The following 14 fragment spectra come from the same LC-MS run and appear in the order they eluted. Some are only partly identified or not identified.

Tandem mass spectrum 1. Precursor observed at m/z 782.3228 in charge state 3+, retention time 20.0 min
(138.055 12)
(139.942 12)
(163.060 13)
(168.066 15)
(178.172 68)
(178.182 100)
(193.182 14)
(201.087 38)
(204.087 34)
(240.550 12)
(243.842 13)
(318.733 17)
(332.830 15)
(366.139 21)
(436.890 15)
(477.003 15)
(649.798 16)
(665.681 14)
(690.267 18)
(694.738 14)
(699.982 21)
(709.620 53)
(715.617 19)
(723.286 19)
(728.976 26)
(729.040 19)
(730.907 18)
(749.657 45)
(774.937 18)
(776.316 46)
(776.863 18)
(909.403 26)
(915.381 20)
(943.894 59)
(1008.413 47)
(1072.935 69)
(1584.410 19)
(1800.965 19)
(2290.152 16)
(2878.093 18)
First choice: AEEEGGSEEEGSDRSPQES[Phospho]KK
Confidence: tentative
Other candidates: AEEEGGSEEEGSDRS[Phospho]PQESKK (doubtful); AEEEGGSEEEGS[Phospho]DRSPQESKK (doubtful)
Explained peaks, assuming the first:
(138.055 12) [?]
(139.942 12) [?]
(163.060 13) [?]
(168.066 15) [?]
(178.172 68) [?]
(178.182 100) [?]
(193.182 14) [?]
(201.087 38) [b2+]
(204.087 34) [?]
(240.550 12) [?]
(243.842 13) [?]
(318.733 17) [?]
(332.830 15) [?]
(366.139 21) [?]
(436.890 15) [?]
(477.003 15) [?]
(649.798 16) [?]
(665.681 14) [?]
(690.267 18) [?]
(694.738 14) [?]
(699.982 21) [?]
(709.620 53) [?]
(715.617 19) [?]
(723.286 19) [?]
(728.976 26) [?]
(729.040 19) [?]
(730.907 18) [?]
(749.657 45) [p-H3PO4+++]
(774.937 18) [?]
(776.316 46) [p-H2O+++]
(776.863 18) [?]
(909.403 26) [?]
(915.381 20) [y16++]
(943.894 59) [y17++]
(1008.413 47) [y18++]
(1072.935 69) [y19++]
(1584.410 19) [?]
(1800.965 19) [?]
(2290.152 16) [?]
(2878.093 18) [?]

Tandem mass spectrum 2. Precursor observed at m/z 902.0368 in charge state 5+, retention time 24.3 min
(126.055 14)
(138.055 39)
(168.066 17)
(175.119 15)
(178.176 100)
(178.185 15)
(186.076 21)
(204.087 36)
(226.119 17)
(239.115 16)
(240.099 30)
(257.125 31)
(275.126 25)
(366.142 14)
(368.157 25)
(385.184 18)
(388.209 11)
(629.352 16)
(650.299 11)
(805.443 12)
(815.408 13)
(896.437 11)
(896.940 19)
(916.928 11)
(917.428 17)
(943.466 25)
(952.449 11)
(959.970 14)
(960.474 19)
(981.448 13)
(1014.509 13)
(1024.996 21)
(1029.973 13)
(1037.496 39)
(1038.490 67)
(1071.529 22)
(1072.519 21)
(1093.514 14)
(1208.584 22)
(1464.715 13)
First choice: HHLLQQQQ[Deamidated]QQQHQQQQQQQPQQQQQQHQQQQQQQR picked at isotope +1
Confidence: doubtful
Other candidates: HHLLQQQQ[Deamidated]QQQHQQQQ[Deamidated]QQQPQQQQQQHQQQQQQQR (doubtful); HHLLQQQ[Deamidated]QQQQHQQQQ[Deamidated]QQQPQQQQQQHQQQQQQQR (doubtful); HHLLQQ[Deamidated]QQQQQHQQQQ[Deamidated]QQQPQQQQQQHQQQQQQQR (doubtful)
Explained peaks, assuming the first:
(126.055 14) [?]
(138.055 39) [?]
(168.066 17) [?]
(175.119 15) [y1+]
(178.176 100) [?]
(178.185 15) [?]
(186.076 21) [?]
(204.087 36) [?]
(226.119 17) [?]
(239.115 16) [?]
(240.099 30) [?]
(257.125 31) [?]
(275.126 25) [b2+]
(366.142 14) [?]
(368.157 25) [?]
(385.184 18) [QQQ internal]
(388.209 11) [b3+]
(629.352 16) [b5+]
(650.299 11) [?]
(805.443 12) [?]
(815.408 13) [y6+]
(896.437 11) [b14++]
(896.940 19) [b14++ isotope]
(916.928 11) [?]
(917.428 17) [?]
(943.466 25) [y7+]
(952.449 11) [?]
(959.970 14) [?]
(960.474 19) [b15++]
(981.448 13) [?]
(1014.509 13) [b8+]
(1024.996 21) [?]
(1029.973 13) [?]
(1037.496 39) [y16++]
(1038.490 67) [?]
(1071.529 22) [y8+]
(1072.519 21) [?]
(1093.514 14) [?]
(1208.584 22) [y9+]
(1464.715 13) [y11+]

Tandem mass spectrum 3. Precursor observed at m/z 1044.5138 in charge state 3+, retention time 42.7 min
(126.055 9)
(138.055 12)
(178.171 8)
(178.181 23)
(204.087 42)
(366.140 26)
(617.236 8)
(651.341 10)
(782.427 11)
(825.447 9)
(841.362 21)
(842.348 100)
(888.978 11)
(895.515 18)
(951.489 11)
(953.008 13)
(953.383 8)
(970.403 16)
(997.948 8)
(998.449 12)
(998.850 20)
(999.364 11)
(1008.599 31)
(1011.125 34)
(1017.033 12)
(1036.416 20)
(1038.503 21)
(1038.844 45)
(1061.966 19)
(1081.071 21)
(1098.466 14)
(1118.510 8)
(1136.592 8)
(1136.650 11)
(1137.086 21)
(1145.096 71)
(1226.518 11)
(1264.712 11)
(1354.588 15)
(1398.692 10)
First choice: RQQQQLLIQQQQQQQQQQPQQN[Deamidated]HMS picked at isotope +1
Confidence: fairly confident
Explained peaks:
(126.055 9) [?]
(138.055 12) [?]
(178.171 8) [?]
(178.181 23) [?]
(204.087 42) [?]
(366.140 26) [?]
(617.236 8) [y5+]
(651.341 10) [b5-H2O+]
(782.427 11) [b6+]
(825.447 9) [?]
(841.362 21) [?]
(842.348 100) [y7+]
(888.978 11) [b14++]
(895.515 18) [b7+]
(951.489 11) [?]
(953.008 13) [b15++]
(953.383 8) [y8-NH3+]
(970.403 16) [y8+]
(997.948 8) [y16++]
(998.449 12) [y16++ isotope]
(998.850 20) [?]
(999.364 11) [?]
(1008.599 31) [b8+]
(1011.125 34) [?]
(1017.033 12) [b16++]
(1036.416 20) [?]
(1038.503 21) [p-NH3+++]
(1038.844 45) [p-NH3+++ isotope]
(1061.966 19) [y17++]
(1081.071 21) [b17++]
(1098.466 14) [y9+]
(1118.510 8) [y18++]
(1136.592 8) [b18-NH3++]
(1136.650 11) [b9+]
(1137.086 21) [b18-NH3++ isotope]
(1145.096 71) [b18++]
(1226.518 11) [y10+]
(1264.712 11) [b10+]
(1354.588 15) [y11+]
(1398.692 10) [?]

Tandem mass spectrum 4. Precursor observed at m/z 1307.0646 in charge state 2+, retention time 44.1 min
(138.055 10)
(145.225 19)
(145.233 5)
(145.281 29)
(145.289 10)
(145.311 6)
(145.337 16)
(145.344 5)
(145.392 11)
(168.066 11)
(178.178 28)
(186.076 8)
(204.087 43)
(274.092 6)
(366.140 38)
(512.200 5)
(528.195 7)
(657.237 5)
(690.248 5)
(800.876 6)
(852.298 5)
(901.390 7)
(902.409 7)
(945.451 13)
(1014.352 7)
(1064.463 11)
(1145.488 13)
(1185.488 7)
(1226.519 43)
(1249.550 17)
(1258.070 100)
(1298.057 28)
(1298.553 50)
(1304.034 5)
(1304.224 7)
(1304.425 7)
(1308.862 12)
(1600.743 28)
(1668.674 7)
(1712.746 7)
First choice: not identified

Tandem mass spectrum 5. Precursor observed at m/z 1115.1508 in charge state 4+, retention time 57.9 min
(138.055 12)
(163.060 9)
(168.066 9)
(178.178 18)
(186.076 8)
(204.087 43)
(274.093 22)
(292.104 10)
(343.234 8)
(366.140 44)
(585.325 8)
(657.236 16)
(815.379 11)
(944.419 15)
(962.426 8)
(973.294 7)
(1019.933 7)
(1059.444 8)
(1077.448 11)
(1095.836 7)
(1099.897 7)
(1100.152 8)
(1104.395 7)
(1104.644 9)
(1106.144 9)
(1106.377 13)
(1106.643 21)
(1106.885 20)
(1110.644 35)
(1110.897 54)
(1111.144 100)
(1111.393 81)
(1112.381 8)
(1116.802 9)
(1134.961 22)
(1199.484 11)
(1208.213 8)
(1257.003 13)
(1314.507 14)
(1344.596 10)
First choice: VKLDEDDEDDDEDDEDDEDDDDDDFDEEETEEKVPVK + an iron(III) ion in place of three protons (+52.911 Da) (site open)
Confidence: tentative
Explained peaks:
(138.055 12) [?]
(163.060 9) [?]
(168.066 9) [?]
(178.178 18) [?]
(186.076 8) [?]
(204.087 43) [?]
(274.093 22) [?]
(292.104 10) [?]
(343.234 8) [y3+]
(366.140 44) [?]
(585.325 8) [b5+]
(657.236 16) [?]
(815.379 11) [b7+]
(944.419 15) [b8+]
(962.426 8) [y16++]
(973.294 7) [b16++]
(1019.933 7) [y17++]
(1059.444 8) [b9+]
(1077.448 11) [y18++]
(1095.836 7) [?]
(1099.897 7) [?]
(1100.152 8) [?]
(1104.395 7) [?]
(1104.644 9) [?]
(1106.144 9) [?]
(1106.377 13) [?]
(1106.643 21) [?]
(1106.885 20) [?]
(1110.644 35) [p-H2O++++]
(1110.897 54) [p-NH3++++]
(1111.144 100) [p-NH3++++ isotope]
(1111.393 81) [p-NH3++++ 2nd isotope]
(1112.381 8) [?]
(1116.802 9) [?]
(1134.961 22) [y19++]
(1199.484 11) [y20++]
(1208.213 8) [?]
(1257.003 13) [y21++]
(1314.507 14) [y22++]
(1344.596 10) [?]

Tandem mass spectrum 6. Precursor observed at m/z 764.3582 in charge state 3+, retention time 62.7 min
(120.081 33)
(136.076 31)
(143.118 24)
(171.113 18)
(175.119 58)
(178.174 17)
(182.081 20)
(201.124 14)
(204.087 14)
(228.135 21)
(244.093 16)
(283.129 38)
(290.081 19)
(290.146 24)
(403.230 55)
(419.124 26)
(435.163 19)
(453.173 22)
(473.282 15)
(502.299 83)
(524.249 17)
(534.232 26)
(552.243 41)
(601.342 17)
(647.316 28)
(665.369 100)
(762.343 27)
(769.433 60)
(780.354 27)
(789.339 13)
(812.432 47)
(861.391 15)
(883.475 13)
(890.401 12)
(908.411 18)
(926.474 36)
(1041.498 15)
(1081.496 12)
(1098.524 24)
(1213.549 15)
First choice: C[Carbamidomethyl]Q[Deamidated]EILSVDC[Carbamidomethyl]STNNPAQANLR
Confidence: fairly confident
Explained peaks:
(120.081 33) [?]
(136.076 31) [?]
(143.118 24) [?]
(171.113 18) [?]
(175.119 58) [y1+]
(178.174 17) [?]
(182.081 20) [?]
(201.124 14) [?]
(204.087 14) [?]
(228.135 21) [?]
(244.093 16) [?]
(283.129 38) [?]
(290.081 19) [b2+]
(290.146 24) [?]
(403.230 55) [?]
(419.124 26) [b3+]
(435.163 19) [?]
(453.173 22) [?]
(473.282 15) [y4+]
(502.299 83) [?]
(524.249 17) [?]
(534.232 26) [?]
(552.243 41) [?]
(601.342 17) [y5+]
(647.316 28) [?]
(665.369 100) [?]
(762.343 27) [?]
(769.433 60) [y7+]
(780.354 27) [?]
(789.339 13) [?]
(812.432 47) [?]
(861.391 15) [?]
(883.475 13) [y8+]
(890.401 12) [?]
(908.411 18) [?]
(926.474 36) [?]
(1041.498 15) [?]
(1081.496 12) [?]
(1098.524 24) [?]
(1213.549 15) [?]

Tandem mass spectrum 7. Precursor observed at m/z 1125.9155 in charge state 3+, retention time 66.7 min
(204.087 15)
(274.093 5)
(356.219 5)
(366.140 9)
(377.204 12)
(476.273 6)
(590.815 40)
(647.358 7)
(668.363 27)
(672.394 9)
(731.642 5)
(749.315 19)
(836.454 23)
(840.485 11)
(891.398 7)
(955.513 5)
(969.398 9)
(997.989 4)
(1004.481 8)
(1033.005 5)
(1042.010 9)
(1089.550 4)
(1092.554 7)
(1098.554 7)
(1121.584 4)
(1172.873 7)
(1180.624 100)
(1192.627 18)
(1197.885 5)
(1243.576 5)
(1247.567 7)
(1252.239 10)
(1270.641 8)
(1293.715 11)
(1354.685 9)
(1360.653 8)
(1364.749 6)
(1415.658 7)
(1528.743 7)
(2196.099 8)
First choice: DHHLVAGKLAHIMQEKEQEIDNLHEQIAK picked at isotope +1
Confidence: doubtful
Other candidates: LADFGLARLYNSEESRPYTNKVITLWYR (doubtful)
Explained peaks, assuming the first:
(204.087 15) [?]
(274.093 5) [?]
(356.219 5) [?]
(366.140 9) [?]
(377.204 12) [?]
(476.273 6) [?]
(590.815 40) [y10++]
(647.358 7) [?]
(668.363 27) [?]
(672.394 9) [?]
(731.642 5) [?]
(749.315 19) [?]
(836.454 23) [?]
(840.485 11) [?]
(891.398 7) [?]
(955.513 5) [?]
(969.398 9) [?]
(997.989 4) [?]
(1004.481 8) [?]
(1033.005 5) [y17-H2O++]
(1042.010 9) [y17++]
(1089.550 4) [b19-NH3++]
(1092.554 7) [?]
(1098.554 7) [y18++]
(1121.584 4) [?]
(1172.873 7) [?]
(1180.624 100) [y10+]
(1192.627 18) [?]
(1197.885 5) [?]
(1243.576 5) [?]
(1247.567 7) [?]
(1252.239 10) [?]
(1270.641 8) [?]
(1293.715 11) [?]
(1354.685 9) [?]
(1360.653 8) [?]
(1364.749 6) [?]
(1415.658 7) [?]
(1528.743 7) [?]
(2196.099 8) [y18+]

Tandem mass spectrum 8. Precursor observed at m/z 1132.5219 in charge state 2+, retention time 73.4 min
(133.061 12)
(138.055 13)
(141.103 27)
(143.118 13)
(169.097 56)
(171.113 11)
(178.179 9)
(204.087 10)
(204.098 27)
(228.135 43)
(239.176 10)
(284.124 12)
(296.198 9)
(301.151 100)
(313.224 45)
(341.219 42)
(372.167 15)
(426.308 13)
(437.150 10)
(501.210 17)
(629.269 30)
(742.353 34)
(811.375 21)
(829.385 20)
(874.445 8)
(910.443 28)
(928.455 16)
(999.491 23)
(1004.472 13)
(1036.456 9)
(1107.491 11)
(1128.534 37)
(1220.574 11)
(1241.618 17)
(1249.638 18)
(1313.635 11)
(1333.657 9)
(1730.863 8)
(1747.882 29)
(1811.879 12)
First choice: AYHEQLSVAEITNAC[Carbamidomethyl]FEPAN
Confidence: confident
Explained peaks:
(133.061 12) [y1+]
(138.055 13) [?]
(141.103 27) [PA-CO internal]
(143.118 13) [VA-CO internal]
(169.097 56) [PA internal]
(171.113 11) [VA internal]
(178.179 9) [?]
(204.087 10) [?]
(204.098 27) [y2+]
(228.135 43) [?]
(239.176 10) [?]
(284.124 12) [y3-NH3+]
(296.198 9) [?]
(301.151 100) [y3+]
(313.224 45) [?]
(341.219 42) [?]
(372.167 15) [b3+]
(426.308 13) [?]
(437.150 10) [C[Carbamidomethyl]FE internal]
(501.210 17) [b4+]
(629.269 30) [b5+]
(742.353 34) [b6+]
(811.375 21) [b7-H2O+]
(829.385 20) [b7+]
(874.445 8) [?]
(910.443 28) [b8-H2O+]
(928.455 16) [b8+]
(999.491 23) [b9+]
(1004.472 13) [?]
(1036.456 9) [?]
(1107.491 11) [?]
(1128.534 37) [b10+]
(1220.574 11) [?]
(1241.618 17) [b11+]
(1249.638 18) [?]
(1313.635 11) [?]
(1333.657 9) [?]
(1730.863 8) [?]
(1747.882 29) [?]
(1811.879 12) [?]

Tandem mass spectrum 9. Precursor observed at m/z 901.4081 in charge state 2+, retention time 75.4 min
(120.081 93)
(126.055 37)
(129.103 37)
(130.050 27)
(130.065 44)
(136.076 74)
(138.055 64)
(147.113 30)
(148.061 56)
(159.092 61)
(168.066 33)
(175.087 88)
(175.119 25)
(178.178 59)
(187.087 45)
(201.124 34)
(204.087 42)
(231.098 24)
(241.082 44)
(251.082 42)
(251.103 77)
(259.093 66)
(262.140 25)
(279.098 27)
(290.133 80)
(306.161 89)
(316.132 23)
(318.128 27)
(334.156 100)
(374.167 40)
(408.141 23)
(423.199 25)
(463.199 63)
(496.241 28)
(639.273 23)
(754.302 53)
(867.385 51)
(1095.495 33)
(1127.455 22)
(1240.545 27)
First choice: FWEVISDEHGIDPSGN
Confidence: fairly confident
Explained peaks:
(120.081 93) [imm F]
(126.055 37) [?]
(129.103 37) [?]
(130.050 27) [?]
(130.065 44) [?]
(136.076 74) [?]
(138.055 64) [?]
(147.113 30) [?]
(148.061 56) [?]
(159.092 61) [imm W]
(168.066 33) [?]
(175.087 88) [?]
(175.119 25) [?]
(178.178 59) [?]
(187.087 45) [?]
(201.124 34) [?]
(204.087 42) [?]
(231.098 24) [?]
(241.082 44) [?]
(251.082 42) [?]
(251.103 77) [?]
(259.093 66) [?]
(262.140 25) [?]
(279.098 27) [?]
(290.133 80) [?]
(306.161 89) [a2+]
(316.132 23) [?]
(318.128 27) [?]
(334.156 100) [b2+]
(374.167 40) [y4+]
(408.141 23) [?]
(423.199 25) [HGID internal]
(463.199 63) [b3+]
(496.241 28) [?]
(639.273 23) [?]
(754.302 53) [?]
(867.385 51) [?]
(1095.495 33) [?]
(1127.455 22) [y11+]
(1240.545 27) [y12+]

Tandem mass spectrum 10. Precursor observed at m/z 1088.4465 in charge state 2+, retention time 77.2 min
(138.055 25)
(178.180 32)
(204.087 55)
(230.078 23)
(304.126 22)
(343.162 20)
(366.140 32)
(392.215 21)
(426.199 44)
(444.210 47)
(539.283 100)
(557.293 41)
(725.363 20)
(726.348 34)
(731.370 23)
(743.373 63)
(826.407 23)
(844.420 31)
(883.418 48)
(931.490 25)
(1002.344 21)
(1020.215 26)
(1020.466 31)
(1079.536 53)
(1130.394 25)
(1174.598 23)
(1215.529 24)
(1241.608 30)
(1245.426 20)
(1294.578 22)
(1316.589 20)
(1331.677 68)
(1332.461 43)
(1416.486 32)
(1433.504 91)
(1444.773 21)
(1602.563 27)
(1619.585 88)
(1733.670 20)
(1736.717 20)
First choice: DNLTLWTSDQQD[Dehydrated]DDGGEGNN
Confidence: doubtful
Other candidates: DNLTLWTSDQQDDD[Dehydrated]GGEGNN (doubtful); DNLTLWTSDQQDD[Dehydrated]DGGEGNN (doubtful); DNLTLWTSD[Dehydrated]QQDDDGGEGNN (doubtful)
Explained peaks, assuming the first:
(138.055 25) [?]
(178.180 32) [?]
(204.087 55) [?]
(230.078 23) [b2+]
(304.126 22) [y3+]
(343.162 20) [b3+]
(366.140 32) [?]
(392.215 21) [?]
(426.199 44) [b4-H2O+]
(444.210 47) [b4+]
(539.283 100) [b5-H2O+]
(557.293 41) [b5+]
(725.363 20) [b6-H2O+]
(726.348 34) [b6-NH3+]
(731.370 23) [?]
(743.373 63) [b6+]
(826.407 23) [b7-H2O+]
(844.420 31) [b7+]
(883.418 48) [?]
(931.490 25) [?]
(1002.344 21) [y10+]
(1020.215 26) [?]
(1020.466 31) [?]
(1079.536 53) [?]
(1130.394 25) [y11+]
(1174.598 23) [?]
(1215.529 24) [?]
(1241.608 30) [?]
(1245.426 20) [y12+]
(1294.578 22) [?]
(1316.589 20) [?]
(1331.677 68) [?]
(1332.461 43) [y13+]
(1416.486 32) [y14-NH3+]
(1433.504 91) [y14+]
(1444.773 21) [?]
(1602.563 27) [y15-NH3+]
(1619.585 88) [y15+]
(1733.670 20) [?]
(1736.717 20) [?]

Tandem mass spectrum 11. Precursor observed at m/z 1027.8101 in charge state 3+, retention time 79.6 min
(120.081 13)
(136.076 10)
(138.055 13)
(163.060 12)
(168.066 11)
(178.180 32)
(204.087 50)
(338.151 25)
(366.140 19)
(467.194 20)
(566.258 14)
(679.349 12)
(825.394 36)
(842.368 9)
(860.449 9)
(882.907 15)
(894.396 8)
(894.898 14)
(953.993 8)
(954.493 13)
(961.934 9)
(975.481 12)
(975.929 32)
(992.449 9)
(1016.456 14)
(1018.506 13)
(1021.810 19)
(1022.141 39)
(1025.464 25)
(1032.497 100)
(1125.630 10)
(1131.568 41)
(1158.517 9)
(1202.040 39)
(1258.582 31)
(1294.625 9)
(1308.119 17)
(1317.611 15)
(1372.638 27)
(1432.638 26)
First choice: FW[Trp->Kynurenin]EVISDEHGIDPSGNYVGDSDLQLER
Confidence: tentative
Explained peaks:
(120.081 13) [imm F]
(136.076 10) [imm Y]
(138.055 13) [?]
(163.060 12) [?]
(168.066 11) [?]
(178.180 32) [?]
(204.087 50) [?]
(338.151 25) [b2+]
(366.140 19) [?]
(467.194 20) [b3+]
(566.258 14) [b4+]
(679.349 12) [b5+]
(825.394 36) [y15++]
(842.368 9) [?]
(860.449 9) [y7+]
(882.907 15) [y16++]
(894.396 8) [b16++]
(894.898 14) [b16++ isotope]
(953.993 8) [?]
(954.493 13) [?]
(961.934 9) [?]
(975.481 12) [y8+]
(975.929 32) [b17++]
(992.449 9) [?]
(1016.456 14) [b18-H2O++]
(1018.506 13) [?]
(1021.810 19) [p-H2O+++]
(1022.141 39) [p-NH3+++]
(1025.464 25) [b18++]
(1032.497 100) [y9+]
(1125.630 10) [?]
(1131.568 41) [y10+]
(1158.517 9) [y21++]
(1202.040 39) [y22++]
(1258.582 31) [y23++]
(1294.625 9) [y11+]
(1308.119 17) [y24++]
(1317.611 15) [b11+]
(1372.638 27) [y25++]
(1432.638 26) [b12+]

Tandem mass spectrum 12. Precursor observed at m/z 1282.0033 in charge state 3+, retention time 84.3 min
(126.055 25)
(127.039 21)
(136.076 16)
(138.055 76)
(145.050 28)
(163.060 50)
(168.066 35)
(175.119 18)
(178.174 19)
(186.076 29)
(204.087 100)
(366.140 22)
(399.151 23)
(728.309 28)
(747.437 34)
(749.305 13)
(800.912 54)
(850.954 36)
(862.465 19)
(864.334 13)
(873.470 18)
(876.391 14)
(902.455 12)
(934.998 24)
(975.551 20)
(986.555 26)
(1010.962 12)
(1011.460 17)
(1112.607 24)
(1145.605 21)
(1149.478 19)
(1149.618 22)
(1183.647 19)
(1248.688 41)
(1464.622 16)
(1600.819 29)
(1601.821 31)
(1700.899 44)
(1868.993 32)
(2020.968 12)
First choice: KGSITSVQ[Deamidated]AIYVPADDLTDPAPATTFAHLDATTVLSR
Confidence: leaning
Explained peaks:
(126.055 25) [?]
(127.039 21) [?]
(136.076 16) [imm Y]
(138.055 76) [?]
(145.050 28) [?]
(163.060 50) [?]
(168.066 35) [?]
(175.119 18) [y1+]
(178.174 19) [?]
(186.076 29) [?]
(204.087 100) [?]
(366.140 22) [?]
(399.151 23) [PADD internal]
(728.309 28) [?]
(747.437 34) [y7+]
(749.305 13) [?]
(800.912 54) [?]
(850.954 36) [y16++]
(862.465 19) [y8+]
(864.334 13) [?]
(873.470 18) [b9+]
(876.391 14) [?]
(902.455 12) [?]
(934.998 24) [y18++]
(975.551 20) [y9+]
(986.555 26) [b10+]
(1010.962 12) [?]
(1011.460 17) [?]
(1112.607 24) [y10+]
(1145.605 21) [?]
(1149.478 19) [?]
(1149.618 22) [b11+]
(1183.647 19) [y11+]
(1248.688 41) [b12+]
(1464.622 16) [?]
(1600.819 29) [?]
(1601.821 31) [?]
(1700.899 44) [y16+]
(1868.993 32) [y18+]
(2020.968 12) [?]

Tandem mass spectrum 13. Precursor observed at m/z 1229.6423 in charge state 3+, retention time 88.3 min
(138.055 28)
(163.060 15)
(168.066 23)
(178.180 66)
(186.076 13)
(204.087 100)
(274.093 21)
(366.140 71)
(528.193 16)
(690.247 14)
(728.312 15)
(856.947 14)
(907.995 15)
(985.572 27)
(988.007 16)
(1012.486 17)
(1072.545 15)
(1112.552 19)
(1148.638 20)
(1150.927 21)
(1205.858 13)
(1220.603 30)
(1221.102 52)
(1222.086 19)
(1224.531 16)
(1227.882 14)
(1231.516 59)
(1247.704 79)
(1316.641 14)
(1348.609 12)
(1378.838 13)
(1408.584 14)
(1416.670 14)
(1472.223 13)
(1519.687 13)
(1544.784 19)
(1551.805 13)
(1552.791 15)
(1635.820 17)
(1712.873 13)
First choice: KGSITSVQAIYVPADDLTDPAPATTFAHLDATTVLS
Confidence: tentative
Explained peaks:
(138.055 28) [?]
(163.060 15) [?]
(168.066 23) [?]
(178.180 66) [?]
(186.076 13) [?]
(204.087 100) [?]
(274.093 21) [?]
(366.140 71) [?]
(528.193 16) [?]
(690.247 14) [?]
(728.312 15) [?]
(856.947 14) [y17++]
(907.995 15) [?]
(985.572 27) [b10+]
(988.007 16) [b19++]
(1012.486 17) [?]
(1072.545 15) [?]
(1112.552 19) [?]
(1148.638 20) [b11+]
(1150.927 21) [?]
(1205.858 13) [?]
(1220.603 30) [y24++]
(1221.102 52) [y24++ isotope]
(1222.086 19) [?]
(1224.531 16) [?]
(1227.882 14) [?]
(1231.516 59) [?]
(1247.704 79) [b12+]
(1316.641 14) [?]
(1348.609 12) [?]
(1378.838 13) [?]
(1408.584 14) [?]
(1416.670 14) [?]
(1472.223 13) [?]
(1519.687 13) [?]
(1544.784 19) [y15+]
(1551.805 13) [?]
(1552.791 15) [?]
(1635.820 17) [?]
(1712.873 13) [y17+]

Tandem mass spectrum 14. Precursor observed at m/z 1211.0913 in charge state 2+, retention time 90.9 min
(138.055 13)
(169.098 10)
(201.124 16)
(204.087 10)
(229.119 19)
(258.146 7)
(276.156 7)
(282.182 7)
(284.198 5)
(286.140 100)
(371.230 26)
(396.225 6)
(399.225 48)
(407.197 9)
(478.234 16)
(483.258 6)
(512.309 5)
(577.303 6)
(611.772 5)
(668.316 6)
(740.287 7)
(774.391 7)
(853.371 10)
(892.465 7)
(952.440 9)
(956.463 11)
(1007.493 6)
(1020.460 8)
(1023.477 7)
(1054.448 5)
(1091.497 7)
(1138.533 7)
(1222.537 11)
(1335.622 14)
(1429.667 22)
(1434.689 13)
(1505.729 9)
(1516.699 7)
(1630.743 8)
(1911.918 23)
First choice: no reliable match

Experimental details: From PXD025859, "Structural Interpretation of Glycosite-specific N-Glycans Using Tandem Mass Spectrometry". The sample: organism: Mus musculus; material: brain; treatment: hexosaminidase. Proteolysis: trypsin. The peptide ions were fragmented by HCD; the mass spectrometer was Orbitrap Fusion Lumos.